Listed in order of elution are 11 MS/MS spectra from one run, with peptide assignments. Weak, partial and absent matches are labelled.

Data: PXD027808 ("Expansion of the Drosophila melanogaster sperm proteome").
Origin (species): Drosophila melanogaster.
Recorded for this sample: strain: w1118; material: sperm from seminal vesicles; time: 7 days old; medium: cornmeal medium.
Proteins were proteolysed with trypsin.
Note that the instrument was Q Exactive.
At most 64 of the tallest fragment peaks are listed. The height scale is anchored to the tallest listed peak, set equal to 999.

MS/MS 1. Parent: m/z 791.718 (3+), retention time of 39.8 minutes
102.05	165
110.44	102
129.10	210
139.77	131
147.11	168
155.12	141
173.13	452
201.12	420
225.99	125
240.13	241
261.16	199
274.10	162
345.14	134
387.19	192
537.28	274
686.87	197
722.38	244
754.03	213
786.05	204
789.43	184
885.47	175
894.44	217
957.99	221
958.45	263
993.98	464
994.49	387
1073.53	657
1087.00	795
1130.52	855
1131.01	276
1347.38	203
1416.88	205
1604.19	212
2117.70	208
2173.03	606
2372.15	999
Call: LSGEAQNN[Deamidated]DIKEPESIKEENK
Conf.: about even, 45%
Alternatives: LSGEAQN[Deamidated]NDIKEPESIKEENK - about even, 40%
Marked peaks, assuming the first: 102.05 imm. E, 129.10 y1-H2O+, 147.11 y1+, 173.13 a2+, 201.12 b2+, 240.13 b3-H2O+, 261.16 y2+, 274.10 internal SGE, 345.14 internal SGEA, 387.19 b4+, 537.28 y9++, 722.38 y12++, 754.03 y20+++, 786.05 p-NH3+++, 894.44 y15++, 958.45 y16++, 993.98 y17++, 1073.53 y9+, 1087.00 y19++, 1130.52 y20++, 2173.03 y19+

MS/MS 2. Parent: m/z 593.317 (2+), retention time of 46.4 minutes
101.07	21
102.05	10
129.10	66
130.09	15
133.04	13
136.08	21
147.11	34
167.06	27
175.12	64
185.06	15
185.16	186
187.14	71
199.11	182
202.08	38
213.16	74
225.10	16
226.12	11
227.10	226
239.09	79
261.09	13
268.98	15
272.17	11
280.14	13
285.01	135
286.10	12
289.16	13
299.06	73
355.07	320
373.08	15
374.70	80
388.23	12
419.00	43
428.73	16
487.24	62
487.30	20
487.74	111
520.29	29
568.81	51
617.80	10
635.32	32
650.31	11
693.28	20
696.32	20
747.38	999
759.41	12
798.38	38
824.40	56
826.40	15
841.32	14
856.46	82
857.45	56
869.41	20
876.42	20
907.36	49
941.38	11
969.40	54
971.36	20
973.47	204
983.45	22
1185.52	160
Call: IVPEPM[Dioxidation]VVNR
Conf.: highly likely, 90%
Alternatives: -
PTMs: dioxidation on M6
Cleavages seen: 7 of 9
Marked peaks: 102.05 imm. E, 175.12 y1+, 185.16 a2+, 213.16 b2+, 289.16 y2+, 388.23 y3+, 487.24 y8++, 487.30 y4+, 747.38 y6+, 876.42 y7+, 973.47 y8+

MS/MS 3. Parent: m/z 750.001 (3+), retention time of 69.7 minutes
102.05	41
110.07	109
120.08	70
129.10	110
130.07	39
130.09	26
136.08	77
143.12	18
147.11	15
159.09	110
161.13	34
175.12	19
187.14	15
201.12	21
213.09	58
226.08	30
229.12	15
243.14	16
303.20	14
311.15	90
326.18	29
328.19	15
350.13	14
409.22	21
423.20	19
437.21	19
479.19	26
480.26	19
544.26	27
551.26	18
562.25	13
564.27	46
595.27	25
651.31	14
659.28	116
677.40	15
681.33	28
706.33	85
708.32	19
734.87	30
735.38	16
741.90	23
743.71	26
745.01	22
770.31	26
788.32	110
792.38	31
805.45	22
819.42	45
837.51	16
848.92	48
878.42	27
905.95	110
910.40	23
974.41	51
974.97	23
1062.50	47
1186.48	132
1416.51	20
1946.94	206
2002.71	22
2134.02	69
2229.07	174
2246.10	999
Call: VKESFDIENPDWEDAM[Oxidation]LGH
Conf.: highly likely, 90%
Alternatives: -
PTMs: oxidation on M16
Cleavages seen: 8 of 18
Marked peaks: 102.05 imm. E, 110.07 imm. H, 120.08 imm. F, 159.09 imm. W, 326.18 y3+, 350.13 internal SFD, 480.26 y5-CH4SO+, 544.26 y5+, 659.28 y6+, 706.33 b6+, 770.31 y7-H2O+, 788.32 y7+, 819.42 b7+, 910.40 y8-CH4SO+, 974.41 y8+, 1062.50 b9+, 1186.48 y10+

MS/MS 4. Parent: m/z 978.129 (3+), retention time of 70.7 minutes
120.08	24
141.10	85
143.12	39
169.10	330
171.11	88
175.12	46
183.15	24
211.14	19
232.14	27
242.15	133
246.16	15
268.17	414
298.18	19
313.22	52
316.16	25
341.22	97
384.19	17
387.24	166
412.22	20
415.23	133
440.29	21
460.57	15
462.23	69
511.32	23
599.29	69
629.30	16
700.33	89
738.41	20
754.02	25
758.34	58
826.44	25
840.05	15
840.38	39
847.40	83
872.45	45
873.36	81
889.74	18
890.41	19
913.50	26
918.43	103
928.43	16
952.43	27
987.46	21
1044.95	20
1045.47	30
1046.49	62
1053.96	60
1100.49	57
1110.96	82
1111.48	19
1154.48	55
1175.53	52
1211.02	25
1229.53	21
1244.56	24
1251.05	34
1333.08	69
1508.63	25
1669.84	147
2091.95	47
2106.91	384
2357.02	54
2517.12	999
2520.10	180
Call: PAVFPLSNPTANSEC[Carbamidomethyl]TAEQAFTHTEGR
Conf.: almost certain, 99%
Alternatives: -
PTMs: carbamidomethylation on C15
Cleavages seen: 16 of 26
Taxon: Drosophila melanogaster
Marked peaks: 120.08 imm. F, 141.10 a2+, 143.12 internal AV-CO, 169.10 b2+, 171.11 internal AV, 175.12 y1+, 183.15 internal PL-CO, 211.14 internal PL, 232.14 y2+, 268.17 b3+, 384.19 internal NPTA, 387.24 a4+, 412.22 internal PLSN, 415.23 b4+, 462.23 y4+, 599.29 y5+, 700.33 y6+, 826.44 b8+, 847.40 y7+, 918.43 y8+, 1044.95 y19-H2O++, 1045.47 y19-NH3++, 1046.49 y9+, 1053.96 y19++, 1110.96 y20++, 1154.48 y21++, 1175.53 y10+, 1211.02 y22++, 1229.53 y11-NH3+, 1251.05 y23-NH3++, 1333.08 y24++, 2106.91 y19+

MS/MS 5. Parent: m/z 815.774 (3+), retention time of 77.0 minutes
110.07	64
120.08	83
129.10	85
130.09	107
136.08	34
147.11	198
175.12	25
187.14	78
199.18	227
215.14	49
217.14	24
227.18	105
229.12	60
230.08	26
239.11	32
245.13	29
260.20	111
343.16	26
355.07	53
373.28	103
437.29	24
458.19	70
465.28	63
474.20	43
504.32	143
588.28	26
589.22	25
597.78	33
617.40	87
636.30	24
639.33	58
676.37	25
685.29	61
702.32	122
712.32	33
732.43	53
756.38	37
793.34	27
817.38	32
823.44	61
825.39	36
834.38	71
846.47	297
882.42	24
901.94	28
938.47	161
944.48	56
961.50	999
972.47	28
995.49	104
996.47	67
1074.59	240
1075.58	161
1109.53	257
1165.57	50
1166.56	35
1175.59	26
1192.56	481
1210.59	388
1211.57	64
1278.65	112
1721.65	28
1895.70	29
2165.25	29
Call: ITLTTEAAANKGALRDAEN[Deamidated]MILK
Conf.: about even, 40%
Alternatives: ITLTTEAAANKGALRDAENMILK with an M+1 precursor - less likely, 10%; ITLTTEAAAN[Deamidated]KGALRDAENMILK - less likely, 10%
Marked peaks, assuming the first: 129.10 y1-H2O+, 130.09 y1-NH3+, 147.11 y1+, 187.14 y3++, 215.14 b2+, 260.20 y2+, 373.28 y3+, 504.32 y4+

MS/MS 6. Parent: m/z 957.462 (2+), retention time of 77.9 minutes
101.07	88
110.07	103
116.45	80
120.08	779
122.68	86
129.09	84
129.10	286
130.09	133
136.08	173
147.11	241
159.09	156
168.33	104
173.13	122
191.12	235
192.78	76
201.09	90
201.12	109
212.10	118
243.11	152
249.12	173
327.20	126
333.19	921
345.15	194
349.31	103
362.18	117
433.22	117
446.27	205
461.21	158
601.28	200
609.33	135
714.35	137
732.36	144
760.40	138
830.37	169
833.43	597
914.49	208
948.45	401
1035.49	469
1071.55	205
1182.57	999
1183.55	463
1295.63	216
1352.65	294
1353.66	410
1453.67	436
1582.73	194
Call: AFGGGATGIFSN[Deamidated]SHYIWK
Conf.: almost certain, 99%
Alternatives: -
PTMs: deamidation on N12
Cleavages seen: 11 of 17
Taxon: Drosophila melanogaster
Marked peaks: 110.07 imm. H, 120.08 imm. F, 129.10 y1-H2O+, 130.09 y1-NH3+, 136.08 imm. Y, 147.11 y1+, 159.09 imm. W, 191.12 a2+, 243.11 internal GGGA, 333.19 y2+, 433.22 a6+, 446.27 y3+, 461.21 b6+, 601.28 b8-H2O+, 609.33 y4+, 714.35 b9-H2O+, 732.36 b9+, 833.43 y6+, 948.45 y7+, 1035.49 y8+, 1182.57 y9+, 1295.63 y10+, 1352.65 y11+, 1353.66 y11+ isotope

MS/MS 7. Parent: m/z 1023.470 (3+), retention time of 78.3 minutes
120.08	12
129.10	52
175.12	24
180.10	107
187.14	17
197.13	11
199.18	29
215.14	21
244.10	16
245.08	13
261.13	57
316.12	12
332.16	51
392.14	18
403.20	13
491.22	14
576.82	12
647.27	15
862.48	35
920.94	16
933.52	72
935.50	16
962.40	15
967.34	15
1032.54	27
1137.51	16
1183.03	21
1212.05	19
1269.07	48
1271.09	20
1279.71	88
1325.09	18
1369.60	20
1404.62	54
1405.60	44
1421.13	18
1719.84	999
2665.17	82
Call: IM[Oxidation]AAEN[Deamidated]GWDEEEQKEQMVAAQEFLVR
Conf.: highly likely, 85%
Alternatives: -
PTMs: oxidation on M2 and deamidation on N6
Cleavages seen: 8 of 25
Taxon: Drosophila melanogaster
Marked peaks: 120.08 imm. F, 175.12 y1+, 197.13 b2-CH4SO+, 261.13 b2+, 332.16 b3+, 403.20 b4+, 647.27 b6+, 862.48 y7+, 933.52 y8+, 1269.07 y21++, 1325.09 y22-NH3++, 1404.62 y24++

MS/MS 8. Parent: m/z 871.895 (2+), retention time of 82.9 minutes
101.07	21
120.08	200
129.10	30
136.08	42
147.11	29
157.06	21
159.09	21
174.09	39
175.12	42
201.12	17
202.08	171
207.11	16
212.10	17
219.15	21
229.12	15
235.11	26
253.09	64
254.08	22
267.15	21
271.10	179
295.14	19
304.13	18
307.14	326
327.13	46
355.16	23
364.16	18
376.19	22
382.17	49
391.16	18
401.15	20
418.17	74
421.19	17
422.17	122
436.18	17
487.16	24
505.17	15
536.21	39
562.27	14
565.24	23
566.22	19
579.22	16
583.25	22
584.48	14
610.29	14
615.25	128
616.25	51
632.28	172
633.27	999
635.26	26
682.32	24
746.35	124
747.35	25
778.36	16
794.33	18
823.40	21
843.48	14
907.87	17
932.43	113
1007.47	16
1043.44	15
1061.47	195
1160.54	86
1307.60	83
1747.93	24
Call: NSSFFVEWIPNN[Deamidated]C[Carbamidomethyl]K
Conf.: more likely than not, 70%
Alternatives: NSSFFVEWIPN[Deamidated]NC[Carbamidomethyl]K - less likely, 30%
Taxon: Drosophila melanogaster
Marked peaks, assuming the first: 120.08 imm. F, 129.10 y1-H2O+, 147.11 y1+, 159.09 imm. W, 174.09 a2+, 201.12 internal VE-CO, 202.08 b2+, 207.11 internal SF-CO, 212.10 internal PN, 229.12 internal VE, 235.11 internal SF, 267.15 internal FF-CO, 271.10 b3-H2O+, 295.14 internal FF, 307.14 y2+, 327.13 internal PNN[Deamidated], 364.16 internal SFF-H2O, 376.19 internal FVE, 382.17 internal SFF, 418.17 b4-H2O+, 422.17 y3+, 436.18 b4+, 487.16 internal PNN[Deamidated]C[Carbamidomethyl], 536.21 y4+, 562.27 internal FVEW, 565.24 b5-H2O+, 566.22 b5-NH3+, 583.25 b5+, 633.27 y5+, 682.32 b6+, 746.35 y6+, 794.33 b7-NH3+, 932.43 y7+, 1061.47 y8+, 1160.54 y9+, 1307.60 y10+

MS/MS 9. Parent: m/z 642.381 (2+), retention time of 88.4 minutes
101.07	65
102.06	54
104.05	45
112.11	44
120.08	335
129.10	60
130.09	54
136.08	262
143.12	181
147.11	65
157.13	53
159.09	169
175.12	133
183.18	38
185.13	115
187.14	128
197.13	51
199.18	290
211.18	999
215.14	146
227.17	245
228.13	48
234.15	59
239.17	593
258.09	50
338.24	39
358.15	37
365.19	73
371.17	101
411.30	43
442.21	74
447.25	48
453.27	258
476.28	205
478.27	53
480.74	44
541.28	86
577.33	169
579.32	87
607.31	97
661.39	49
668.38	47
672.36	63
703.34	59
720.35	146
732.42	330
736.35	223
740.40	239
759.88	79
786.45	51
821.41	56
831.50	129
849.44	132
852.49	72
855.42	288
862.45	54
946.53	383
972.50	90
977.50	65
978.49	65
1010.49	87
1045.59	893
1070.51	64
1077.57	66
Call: [Delta:H(2)C(2)]-LVVDVATLGSGVK
Conf.: more likely than not, 80%
Alternatives: -
Marked peaks: 112.11 a1+, 129.10 y1-H2O+, 130.09 y1-NH3+, 147.11 y1+, 187.14 internal TL-CO, 197.13 internal TL-H2O, 211.18 a2+, 215.14 internal TL, 239.17 b2+, 338.24 b3+, 447.25 y5+, 453.27 b4+, 661.39 y7+, 732.42 y8+, 831.50 y9+, 946.53 y10+, 1045.59 y11+

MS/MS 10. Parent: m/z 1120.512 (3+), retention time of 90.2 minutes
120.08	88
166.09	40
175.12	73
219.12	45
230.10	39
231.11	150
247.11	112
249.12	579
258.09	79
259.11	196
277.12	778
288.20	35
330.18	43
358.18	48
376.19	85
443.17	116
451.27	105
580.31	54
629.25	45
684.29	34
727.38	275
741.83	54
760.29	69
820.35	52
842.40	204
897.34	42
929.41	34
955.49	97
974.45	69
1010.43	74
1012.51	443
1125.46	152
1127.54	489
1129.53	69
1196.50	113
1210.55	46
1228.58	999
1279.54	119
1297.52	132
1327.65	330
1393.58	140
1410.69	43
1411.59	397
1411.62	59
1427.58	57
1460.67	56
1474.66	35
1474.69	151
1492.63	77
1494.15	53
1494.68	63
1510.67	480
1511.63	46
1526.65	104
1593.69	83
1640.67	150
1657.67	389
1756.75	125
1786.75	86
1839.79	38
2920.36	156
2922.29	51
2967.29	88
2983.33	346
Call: EFVPC[Carbamidomethyl]GQWMHIDATNVM[Oxidation]VTN[Deamidated]GIDFEYLR
Conf.: almost certain, 98%
Alternatives: -
PTMs: carbamidomethylation on C5, oxidation on M17 and deamidation on N20
Cleavages seen: 15 of 27
Taxon: Drosophila melanogaster
Marked peaks: 120.08 imm. F, 175.12 y1+, 219.12 internal VM[Oxidation]-CO, 230.10 internal PC[Carbamidomethyl]-CO, 247.11 internal VM[Oxidation], 249.12 a2+, 258.09 internal PC[Carbamidomethyl], 259.11 b2-H2O+, 277.12 b2+, 288.20 y2+, 358.18 b3-H2O+, 376.19 b3+, 443.17 internal PC[Carbamidomethyl]GQ, 451.27 y3+, 580.31 y4+, 629.25 internal PC[Carbamidomethyl]GQW, 727.38 y5+, 760.29 internal PC[Carbamidomethyl]GQWM, 842.40 y6+, 955.49 y7+, 1012.51 y8+, 1127.54 y9+, 1228.58 y10+, 1327.65 y11+, 1410.69 y12-CH4SO+, 1474.69 y12+, 1786.75 b15+, 2967.29 y25-NH3+

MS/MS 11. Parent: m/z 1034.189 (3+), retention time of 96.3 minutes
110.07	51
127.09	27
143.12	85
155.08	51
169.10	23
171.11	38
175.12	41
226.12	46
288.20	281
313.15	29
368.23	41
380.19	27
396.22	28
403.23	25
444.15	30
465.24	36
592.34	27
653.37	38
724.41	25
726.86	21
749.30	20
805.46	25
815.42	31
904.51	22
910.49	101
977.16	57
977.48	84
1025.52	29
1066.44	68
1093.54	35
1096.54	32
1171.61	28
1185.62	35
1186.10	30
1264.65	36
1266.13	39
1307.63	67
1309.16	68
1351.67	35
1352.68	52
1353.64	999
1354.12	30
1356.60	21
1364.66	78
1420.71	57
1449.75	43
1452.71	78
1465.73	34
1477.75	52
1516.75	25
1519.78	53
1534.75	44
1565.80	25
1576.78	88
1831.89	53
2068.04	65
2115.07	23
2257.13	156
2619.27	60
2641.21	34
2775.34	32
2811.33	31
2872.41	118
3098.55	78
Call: GIGPASSC[Carbamidomethyl]IAAAVLHELVPC[Carbamidomethyl]ADWAHIDIR with an M+1 precursor
Conf.: almost certain, 99%
Alternatives: -
PTMs: carbamidomethylation on C8 and carbamidomethylation on C20
Cleavages seen: 21 of 28
Taxon: Drosophila melanogaster
Marked peaks: 110.07 imm. H, 127.09 internal GP-CO, 143.12 a2+, 155.08 internal GP, 169.10 internal PA, 171.11 b2+, 175.12 y1+, 226.12 internal GPA, 288.20 y2+, 313.15 internal GPAS, 368.23 a5+, 380.19 internal LHE, 396.22 b5+, 403.23 y3+, 444.15 internal PC[Carbamidomethyl]AD, 465.24 b6-H2O+, 653.37 y5+, 724.41 y6+, 726.86 y12++, 815.42 b17-H2O++, 910.49 y7+, 1025.52 y8+, 1093.54 y19++, 1096.54 y9+, 1185.62 y21++, 1309.16 y23++, 1352.68 y24++, 1353.64 y11+, 1452.71 y12+, 1516.75 b16-H2O+, 1534.75 b16+, 1565.80 y13+, 1831.89 y15+, 2115.07 y18+, 2257.13 y20+, 2775.34 y25+, 2872.41 y26+